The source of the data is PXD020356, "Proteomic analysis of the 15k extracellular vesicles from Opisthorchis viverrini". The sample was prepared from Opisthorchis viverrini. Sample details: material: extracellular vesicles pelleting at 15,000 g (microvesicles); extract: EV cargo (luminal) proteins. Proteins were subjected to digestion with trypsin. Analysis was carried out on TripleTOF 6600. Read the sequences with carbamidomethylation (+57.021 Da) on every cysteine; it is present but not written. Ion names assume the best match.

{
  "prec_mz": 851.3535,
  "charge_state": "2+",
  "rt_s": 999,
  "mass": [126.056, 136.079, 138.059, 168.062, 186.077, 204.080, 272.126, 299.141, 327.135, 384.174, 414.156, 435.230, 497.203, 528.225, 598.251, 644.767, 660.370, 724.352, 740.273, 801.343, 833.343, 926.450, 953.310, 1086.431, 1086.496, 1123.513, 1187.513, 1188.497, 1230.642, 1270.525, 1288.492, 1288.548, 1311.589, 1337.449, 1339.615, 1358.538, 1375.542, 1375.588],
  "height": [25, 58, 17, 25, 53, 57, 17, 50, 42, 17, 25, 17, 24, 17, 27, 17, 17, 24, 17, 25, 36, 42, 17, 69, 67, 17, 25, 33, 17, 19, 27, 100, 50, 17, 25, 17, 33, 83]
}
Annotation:
724.352 → y6
1086.431 → y9
1187.513 → y10
1288.548 → y11
644.767 → y11^2
1375.588 → y12
327.135 → b2
1270.525 → y11-18
1358.538 → y12-17
497.203 → b4-18
598.251 → b5-18
1337.449 → b11-18
299.141 → a2
Candidates, best first:
1. YYSTTCSDEM[+15.9949]TSLK, 90%
Modifications: oxidation on M10; Monoisotopic mass: 1700.6910 Da; Mass error: +0.9 ppm; Share of listed intensity explained: 41%; Bonds covered: 5 of 13; Species: Opisthorchis viverrini; Order not fixed by the main ion series: C6-D8, E9-K14